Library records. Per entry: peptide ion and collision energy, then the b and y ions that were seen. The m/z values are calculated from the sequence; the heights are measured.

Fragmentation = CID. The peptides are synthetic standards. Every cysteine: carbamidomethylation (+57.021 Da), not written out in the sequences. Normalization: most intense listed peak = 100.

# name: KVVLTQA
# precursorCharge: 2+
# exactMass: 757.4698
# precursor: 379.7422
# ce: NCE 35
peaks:
218.11 (28) y2
228.17 (11) b2
271.19 (3) b5(2+)
319.16 (60) y3
327.24 (62) b3
335.22 (32) b6(2+)
432.25 (53) y4
440.32 (100) b4
531.31 (21) y5
541.37 (60) b5
630.38 (1) y6
669.43 (92) b6
END

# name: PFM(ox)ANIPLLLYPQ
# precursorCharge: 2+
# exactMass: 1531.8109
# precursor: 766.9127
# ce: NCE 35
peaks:
244.13 (24) y2
245.13 (3) b2
407.19 (26) y3
520.28 (4) y4
577.24 (3) b5
633.36 (13) y5
690.33 (75) b6
746.44 (7) y6
843.50 (100) y7
900.46 (18) b8
956.58 (2) y8
1013.55 (9) b9
1126.63 (37) b10
1288.70 (2) y11
1289.70 (62) b11
1386.75 (2) b12
END

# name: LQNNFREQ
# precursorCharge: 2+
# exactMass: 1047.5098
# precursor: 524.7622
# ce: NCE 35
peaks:
242.15 (34) b2
276.12 (3) y2
356.19 (6) b3
387.21 (2) b6(2+)
404.19 (2) y6(2+)
432.22 (20) y3
451.73 (6) b7(2+)
468.22 (17) y7(2+)
470.24 (7) b4
579.29 (15) y4
617.30 (6) b5
693.33 (14) y5
773.41 (10) b6
807.37 (100) y6
902.45 (10) b7
END

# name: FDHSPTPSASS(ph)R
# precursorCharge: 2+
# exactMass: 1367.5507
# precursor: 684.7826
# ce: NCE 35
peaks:
263.10 (1) b2
342.12 (2) y2
400.16 (10) b3
429.15 (5) y3
441.69 (7) y8(2+)
470.71 (4) b9(2+)
485.21 (1) y9(2+)
487.19 (40) b4
500.19 (3) y4
514.23 (5) b10(2+)
553.73 (100) y10(2+)
584.25 (9) b5
587.22 (12) y5
597.73 (2) b11(2+)
782.35 (1) b7
785.32 (7) y7
869.38 (2) b8
882.37 (32) y8
940.42 (2) b9
969.40 (8) y9
1194.45 (1) b11
END

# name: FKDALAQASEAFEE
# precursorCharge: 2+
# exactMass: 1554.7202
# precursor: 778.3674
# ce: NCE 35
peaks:
276.17 (4) b2
277.10 (19) y2
387.71 (2) b7(2+)
391.20 (5) b3
423.23 (2) b8(2+)
424.17 (17) y3
462.23 (8) b4
495.21 (11) y4
531.27 (6) b10(2+)
566.79 (6) b11(2+)
575.32 (43) b5
624.25 (17) y5
646.36 (47) b6
704.83 (100) y13(2+)
711.28 (30) y6
782.32 (2) y7
845.45 (38) b8
910.38 (40) y8
932.48 (22) b9
981.42 (46) y9
1061.53 (31) b10
1094.50 (13) y10
1132.56 (38) b11
1165.54 (4) y11
1279.63 (63) b12
1280.56 (42) y12
1408.67 (6) b13
END

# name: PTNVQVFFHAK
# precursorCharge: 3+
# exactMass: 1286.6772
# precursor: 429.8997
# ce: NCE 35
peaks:
147.11 (4) y1
199.11 (6) b2
218.15 (6) y2
251.64 (4) y4(2+)
313.15 (13) b3
325.18 (40) y5(2+)
355.21 (16) y3
374.71 (22) y6(2+)
412.22 (58) b4
438.74 (2) y7(2+)
488.27 (4) y8(2+)
502.28 (64) y4
535.77 (18) b9(2+)
540.28 (75) b5
545.30 (21) y9(2+)
571.29 (14) b10(2+)
595.82 (27) y10(2+)
639.35 (42) b6
649.35 (100) y5
748.41 (48) y6
786.41 (2) b7
876.47 (3) y7
END

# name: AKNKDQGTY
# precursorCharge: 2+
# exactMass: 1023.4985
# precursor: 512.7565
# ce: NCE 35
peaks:
182.08 (14) y1
200.14 (19) b2
279.16 (7) b5(2+)
283.13 (9) y2
314.18 (6) b3
340.15 (4) y3
343.19 (2) b6(2+)
356.17 (1) y6(2+)
371.70 (1) b7(2+)
413.19 (26) y7(2+)
422.22 (42) b8(2+)
442.28 (29) b4
468.21 (53) y4
477.24 (20) y8(2+)
557.30 (55) b5
583.24 (7) y5
685.36 (16) b6
711.33 (14) y6
742.38 (12) b7
825.37 (100) y7
843.43 (13) b8
END

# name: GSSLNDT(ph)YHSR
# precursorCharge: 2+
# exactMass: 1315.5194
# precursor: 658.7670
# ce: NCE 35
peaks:
232.09 (2) b3
262.15 (37) y2
345.18 (9) b4
399.21 (68) y3
429.66 (3) y6(2+)
459.22 (9) b5
486.68 (16) y7(2+)
528.20 (2) b9(2+)
543.22 (49) y8(2+)
562.27 (52) y4
574.25 (21) b6
586.74 (100) y9(2+)
630.26 (12) y10(2+)
743.29 (26) y5
755.26 (4) b7
858.31 (29) y6
918.32 (3) b8
972.36 (58) y7
1055.38 (26) b9
1085.44 (8) y8
1142.42 (6) b10
END

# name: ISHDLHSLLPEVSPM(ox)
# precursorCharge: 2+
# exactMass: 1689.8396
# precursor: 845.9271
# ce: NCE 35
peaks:
263.11 (26) y2
350.14 (18) y3
395.70 (1) b7(2+)
449.21 (2) y4
453.21 (2) b4
557.31 (2) b10(2+)
566.29 (2) b5
578.25 (1) y5
619.83 (7) y11(2+)
621.83 (2) b11(2+)
671.36 (3) b12(2+)
675.30 (85) y6
677.34 (6) y12(2+)
703.35 (5) b6
714.88 (7) b13(2+)
745.87 (5) y13(2+)
763.40 (10) b14(2+)
788.39 (17) y7
789.39 (13) y14(2+)
790.38 (7) b7
901.47 (1) y8
903.47 (14) b8
988.50 (5) y9
1016.55 (100) b9
1113.61 (2) b10
1125.56 (2) y10
1238.64 (3) y11
1242.65 (6) b11
1341.72 (33) b12
1428.75 (38) b13
1525.80 (2) b14
END

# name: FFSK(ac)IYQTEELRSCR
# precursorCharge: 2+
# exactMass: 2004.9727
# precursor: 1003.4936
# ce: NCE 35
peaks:
295.14 (9) b2
335.15 (11) y2
382.18 (4) b3
422.18 (46) y3
475.23 (2) y7(2+)
478.75 (2) b7(2+)
552.28 (17) b4
578.28 (9) y4
589.78 (11) y9(2+)
593.79 (2) b9(2+)
658.31 (3) b10(2+)
665.37 (28) b5
671.31 (27) y10(2+)
691.37 (99) y5
714.86 (8) b11(2+)
727.86 (26) y11(2+)
792.91 (9) b12(2+)
812.91 (37) y12(2+)
820.41 (100) y6
828.43 (18) b6
836.42 (7) b13(2+)
856.43 (85) y13(2+)
916.44 (4) b14(2+)
929.96 (16) y14(2+)
949.45 (35) y7
956.49 (17) b7
1050.50 (23) y8
1057.54 (10) b8
1178.56 (19) y9
1186.58 (12) b9
1315.62 (15) b10
1341.62 (36) y10
1428.70 (1) b11
1454.71 (13) y11
1584.81 (53) b12
1671.84 (23) b13
1831.87 (29) b14
1858.91 (3) y14
END

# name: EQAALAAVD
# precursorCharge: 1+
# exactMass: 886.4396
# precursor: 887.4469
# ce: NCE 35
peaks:
513.27 (5) b5
584.30 (10) b6
630.35 (2) y7
655.34 (28) b7
754.41 (100) b8
END